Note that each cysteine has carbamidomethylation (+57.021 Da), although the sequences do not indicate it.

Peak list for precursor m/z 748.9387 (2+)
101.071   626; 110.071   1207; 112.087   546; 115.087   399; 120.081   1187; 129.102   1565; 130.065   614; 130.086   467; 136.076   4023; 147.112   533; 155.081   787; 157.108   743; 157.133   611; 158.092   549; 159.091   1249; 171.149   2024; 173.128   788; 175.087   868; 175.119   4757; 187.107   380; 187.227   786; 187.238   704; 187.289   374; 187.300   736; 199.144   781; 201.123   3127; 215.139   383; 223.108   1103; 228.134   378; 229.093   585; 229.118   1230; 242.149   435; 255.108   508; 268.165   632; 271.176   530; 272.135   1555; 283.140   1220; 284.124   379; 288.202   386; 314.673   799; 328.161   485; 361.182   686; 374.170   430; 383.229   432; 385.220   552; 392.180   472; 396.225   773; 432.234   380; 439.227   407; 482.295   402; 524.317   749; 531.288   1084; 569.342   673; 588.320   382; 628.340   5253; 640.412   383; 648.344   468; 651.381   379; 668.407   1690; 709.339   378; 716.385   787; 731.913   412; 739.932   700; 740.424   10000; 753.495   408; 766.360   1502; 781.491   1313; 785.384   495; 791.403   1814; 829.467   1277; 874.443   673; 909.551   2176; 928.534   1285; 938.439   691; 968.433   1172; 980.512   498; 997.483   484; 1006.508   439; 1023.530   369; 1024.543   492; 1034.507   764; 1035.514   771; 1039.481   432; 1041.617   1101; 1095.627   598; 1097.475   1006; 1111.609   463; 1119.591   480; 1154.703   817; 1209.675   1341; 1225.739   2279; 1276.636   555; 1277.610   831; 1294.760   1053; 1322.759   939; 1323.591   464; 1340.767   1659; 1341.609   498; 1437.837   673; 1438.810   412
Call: RDALLVIQWNIR
Estimated confidence: confident
Modified residues: none
Calculated mass: 1495.8623 Da
Mass error: +0.3 ppm
Share of listed intensity explained: 43%
Backbone bonds with an ion: 11 of 11
Protein: Myosin-6 (MYH6, P13533)
Order taken from the database: none
Peak identities: y1 at 175.119 | y2 at 288.202 | y4 at 588.320 | y5 at 716.385 | y6 at 829.467 | y7 at 928.534 | y8 at 1041.617 | y9 at 1154.703 | y10 at 1225.739 | y11 at 1340.767 | b2 at 272.135 | b5 at 569.342 | b6 at 668.407 | b7 at 781.491 | b8 at 909.551 | b9 at 1095.627 | b10 at 1209.675 | b11 at 1322.759 | y1-H2O at 157.108 | y1-NH3 at 158.092 | y2-NH3 at 271.176 | y3-NH3 at 385.220 | b2-NH3 at 255.108 | b4-NH3 at 439.227 | b6-NH3 at 651.381 | a6 at 640.412 | a7 at 753.495 | a11 at 1294.760 | parent-H2O++ at 739.932 | parent-NH3++ at 740.424 | imm(Q) at 101.071 | imm(R-NH3) at 112.087 | imm(W) at 159.091

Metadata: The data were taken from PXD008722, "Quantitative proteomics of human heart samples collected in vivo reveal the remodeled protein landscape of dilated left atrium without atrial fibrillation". In terms of species, the sample is from Homo sapiens. The sample was digested using trypsin. Fragmentation was carried out by HCD, with Q Exactive as the instrument.